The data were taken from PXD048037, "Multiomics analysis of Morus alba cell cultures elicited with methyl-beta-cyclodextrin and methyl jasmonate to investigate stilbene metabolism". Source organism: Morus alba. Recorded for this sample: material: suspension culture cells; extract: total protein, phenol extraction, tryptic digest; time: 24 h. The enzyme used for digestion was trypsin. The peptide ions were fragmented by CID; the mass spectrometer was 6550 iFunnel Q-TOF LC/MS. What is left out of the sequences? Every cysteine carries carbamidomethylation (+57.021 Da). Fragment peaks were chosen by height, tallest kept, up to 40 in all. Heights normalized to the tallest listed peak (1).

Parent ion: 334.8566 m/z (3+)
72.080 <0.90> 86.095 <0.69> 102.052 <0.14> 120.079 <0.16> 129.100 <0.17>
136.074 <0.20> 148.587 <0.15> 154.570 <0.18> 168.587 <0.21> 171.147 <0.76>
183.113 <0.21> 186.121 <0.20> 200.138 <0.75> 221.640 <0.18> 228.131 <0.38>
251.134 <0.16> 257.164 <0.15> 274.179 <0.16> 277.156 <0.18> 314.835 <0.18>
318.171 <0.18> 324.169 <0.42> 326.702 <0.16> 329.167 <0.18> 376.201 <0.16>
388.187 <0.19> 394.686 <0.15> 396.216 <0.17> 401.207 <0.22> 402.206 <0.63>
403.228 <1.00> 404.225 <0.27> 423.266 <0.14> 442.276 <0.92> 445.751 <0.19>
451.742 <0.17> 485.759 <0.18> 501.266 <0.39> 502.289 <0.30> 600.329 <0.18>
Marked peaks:
72.08 Imm-V
86.10 Imm-L/I
186.12 b2
251.13 b5++
257.16 y2-NH3
274.18 y2
388.19 b4
403.23 y3
501.27 b5
502.29 y4
600.33 b6
Interpretation: KGSDLVEVR
Chance of being right: 0.85
PTMs: none; Elemental formula: C42H75N13O15; Calculated monoisotopic mass: 1001.5506 Da; Explained intensity: 35%; Cleavages seen: 5 of 8; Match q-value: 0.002; Measured neutral mass: 1001.548 Da; Residues the ladder does not order: K1-G2, S3-D4, V8-R9